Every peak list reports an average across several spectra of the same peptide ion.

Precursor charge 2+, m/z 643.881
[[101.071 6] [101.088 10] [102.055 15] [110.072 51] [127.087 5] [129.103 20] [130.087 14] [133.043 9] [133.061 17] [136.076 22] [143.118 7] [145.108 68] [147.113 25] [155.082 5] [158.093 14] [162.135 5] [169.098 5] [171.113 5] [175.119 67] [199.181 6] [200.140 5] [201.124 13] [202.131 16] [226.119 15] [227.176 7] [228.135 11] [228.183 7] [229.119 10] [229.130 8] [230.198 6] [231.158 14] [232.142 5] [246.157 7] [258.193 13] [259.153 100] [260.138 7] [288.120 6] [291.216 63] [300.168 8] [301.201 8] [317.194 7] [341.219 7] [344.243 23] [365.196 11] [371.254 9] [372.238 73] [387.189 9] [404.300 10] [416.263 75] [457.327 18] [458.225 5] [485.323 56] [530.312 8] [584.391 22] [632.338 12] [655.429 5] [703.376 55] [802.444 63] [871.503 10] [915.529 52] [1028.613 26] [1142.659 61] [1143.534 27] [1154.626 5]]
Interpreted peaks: 175.119 y1+ +R, 246.157 y2+ +A, 317.194 y3+ +A, 416.263 y4+ +V, 632.338 y6+ +TD, 703.376 y7+ +A, 802.444 y8+ +V, 915.529 y9+ +L, 1028.613 y10+ +I, 259.153 b1+ +[iTRAQ4plex]-N, 372.238 b2+ +I, 485.323 b3+ +L, 584.391 b4+ +V, 655.429 b5+ +A, 871.503 b7+ +TD, 158.093 y1-NH3+, 229.130 y2-NH3+, 300.168 y3-NH3+, 231.158 a1+, 344.243 a2+, 457.327 a3+, 143.118 int(VA-CO), 171.113 int(VA), 199.181 int(IL-CO), 227.176 int(IL), 288.120 int(ATD), 387.189 int(VATD), 145.108 tag ion
Match: [iTRAQ4plex]-NILVATDVAAR (0.99)
Elemental formula: C53[13C]3H99N16[15N]O17; Calculated mass: 1285.7476 Da; Bond coverage: 9 of 10; Order not shown by the fragments: T6-D7

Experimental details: Taxon: Plasmodium falciparum. These are HCD spectra.